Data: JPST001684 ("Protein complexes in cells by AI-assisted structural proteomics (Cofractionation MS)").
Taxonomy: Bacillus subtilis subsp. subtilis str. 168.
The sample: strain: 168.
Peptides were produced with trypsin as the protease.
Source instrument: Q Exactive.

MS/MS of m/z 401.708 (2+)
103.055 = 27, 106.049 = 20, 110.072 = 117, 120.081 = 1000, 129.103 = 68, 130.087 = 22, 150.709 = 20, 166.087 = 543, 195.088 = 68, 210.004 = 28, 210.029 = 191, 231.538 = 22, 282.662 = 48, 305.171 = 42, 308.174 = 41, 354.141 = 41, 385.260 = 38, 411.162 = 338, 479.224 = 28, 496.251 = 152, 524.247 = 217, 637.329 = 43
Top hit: SEHGLLF
Confidence in the match: probable, 95%
Calculated mass: 801.4021 Da
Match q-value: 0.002
Protein match: Glutamyl-tRNA(Gln) amidotransferase subunit A (gatA, O06491)
Position in protein: 66-72
Fragment ions:
103.055 = 27 <?>, 106.049 = 20 <?>, 110.072 = 117 <imm H>, 120.081 = 1000 <imm F>, 129.103 = 68 <?>, 130.087 = 22 <?>, 150.709 = 20 <?>, 166.087 = 543 <y1>, 195.088 = 68 <int. HG>, 210.004 = 28 <?>, 210.029 = 191 <?>, 231.538 = 22 <?>, 282.662 = 48 <?>, 305.171 = 42 <?>, 308.174 = 41 <int. HGL>, 354.141 = 41 <b3>, 385.260 = 38 <?>, 411.162 = 338 <b4>, 479.224 = 28 <?>, 496.251 = 152 <a5>, 524.247 = 217 <b5>, 637.329 = 43 <b6>